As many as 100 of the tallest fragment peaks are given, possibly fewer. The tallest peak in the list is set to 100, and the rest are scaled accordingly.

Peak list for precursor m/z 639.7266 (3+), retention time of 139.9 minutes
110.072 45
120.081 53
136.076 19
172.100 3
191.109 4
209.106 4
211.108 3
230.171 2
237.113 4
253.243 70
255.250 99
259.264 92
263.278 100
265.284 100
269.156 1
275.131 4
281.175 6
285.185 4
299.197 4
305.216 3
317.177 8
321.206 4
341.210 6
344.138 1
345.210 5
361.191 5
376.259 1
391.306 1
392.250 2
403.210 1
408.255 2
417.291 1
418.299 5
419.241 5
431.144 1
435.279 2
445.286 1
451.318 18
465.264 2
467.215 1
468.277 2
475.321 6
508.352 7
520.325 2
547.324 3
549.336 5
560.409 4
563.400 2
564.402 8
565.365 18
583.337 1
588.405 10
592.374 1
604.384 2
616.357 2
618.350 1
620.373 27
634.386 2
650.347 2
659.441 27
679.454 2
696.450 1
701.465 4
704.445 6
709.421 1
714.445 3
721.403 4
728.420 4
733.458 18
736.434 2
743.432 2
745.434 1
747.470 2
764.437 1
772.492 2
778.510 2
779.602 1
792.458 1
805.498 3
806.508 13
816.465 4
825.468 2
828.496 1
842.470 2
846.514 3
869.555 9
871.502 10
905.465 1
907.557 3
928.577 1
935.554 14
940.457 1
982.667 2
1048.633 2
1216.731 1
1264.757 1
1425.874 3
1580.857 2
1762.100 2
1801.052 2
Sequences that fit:
* [+304.2071]-LGLAFEIPAHIK[+304.2071], 90%
Molecular formula: C79[13C]14H151N17[15N]4O21
Calculated monoisotopic mass: 1916.1744 Da
Precursor error: -8.6 ppm
Observed mass: 1916.158 Da
Annotation:
- imm(F), 120.081
- imm(H), 110.072
- b4, 659.441
- y1, 451.318
- b6, 935.554
- b5, 806.508
- b3, 588.405
- y5, 869.555
- y2, 564.402
- b2, 475.321
- b1, 418.299
- internal IPAH, 419.241
- y3, 701.465
- a3, 560.409
- cleaved tag, 305.216
- a6, 907.557
- y5 2+, 435.279
- b7, 1048.633
- y4, 772.492
- a5, 778.510
- b9, 1216.731

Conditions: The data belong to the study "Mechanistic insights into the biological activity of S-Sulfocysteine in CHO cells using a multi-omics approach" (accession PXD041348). organism=Cricetulus griseus. The sample: run type: fraction series; strain: CHO-K1 GS; material: cells; extract: tryptic peptides, high pH reversed-phase fraction; fraction: fraction 4. Protease: trypsin. Mass spectrometer: timsTOF Pro.